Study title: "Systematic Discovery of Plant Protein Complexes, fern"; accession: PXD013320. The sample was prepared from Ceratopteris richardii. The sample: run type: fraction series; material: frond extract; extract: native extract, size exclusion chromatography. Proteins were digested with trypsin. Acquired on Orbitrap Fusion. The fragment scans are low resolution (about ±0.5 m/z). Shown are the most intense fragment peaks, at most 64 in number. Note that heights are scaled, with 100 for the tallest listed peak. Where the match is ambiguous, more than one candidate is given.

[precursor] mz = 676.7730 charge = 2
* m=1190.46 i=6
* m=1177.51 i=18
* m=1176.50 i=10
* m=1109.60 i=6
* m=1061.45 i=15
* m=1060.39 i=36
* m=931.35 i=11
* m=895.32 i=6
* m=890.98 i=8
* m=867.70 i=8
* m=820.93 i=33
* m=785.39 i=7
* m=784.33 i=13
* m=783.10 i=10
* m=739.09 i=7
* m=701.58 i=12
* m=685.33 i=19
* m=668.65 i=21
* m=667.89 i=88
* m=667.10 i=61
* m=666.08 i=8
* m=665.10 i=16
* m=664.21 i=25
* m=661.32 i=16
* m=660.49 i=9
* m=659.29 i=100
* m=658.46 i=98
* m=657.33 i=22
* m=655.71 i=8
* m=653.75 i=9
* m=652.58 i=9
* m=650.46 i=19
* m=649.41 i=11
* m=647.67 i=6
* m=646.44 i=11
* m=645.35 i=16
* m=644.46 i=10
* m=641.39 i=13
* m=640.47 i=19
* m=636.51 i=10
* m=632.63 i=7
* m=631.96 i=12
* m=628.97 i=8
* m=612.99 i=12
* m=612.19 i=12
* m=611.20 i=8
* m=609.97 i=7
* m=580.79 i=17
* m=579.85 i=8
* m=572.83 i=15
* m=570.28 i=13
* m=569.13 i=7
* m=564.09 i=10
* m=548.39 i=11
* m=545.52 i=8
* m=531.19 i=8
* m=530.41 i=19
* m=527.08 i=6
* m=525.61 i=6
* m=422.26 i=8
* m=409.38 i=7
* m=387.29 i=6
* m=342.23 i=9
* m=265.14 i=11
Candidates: {"YEEM[+15.9949]VDYMEK": 0.99}
PTMs: oxidation on M4
Elemental formula: C58H85N11O22S2
Calculated mass: 1351.5312 Da
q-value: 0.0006
Organism: Ceratopteris richardii
Peaks accounted for: a(2) (265.14) | b(3) (422.26) | b(4) (569.13) | y(4) (570.28) | precursor-H2O++ (667.89) | y(5) (685.33) | y(6) (784.33) | y(6) isotope (785.39) | y(7) (931.35) | y(8) (1060.39) | y(8) isotope (1061.45)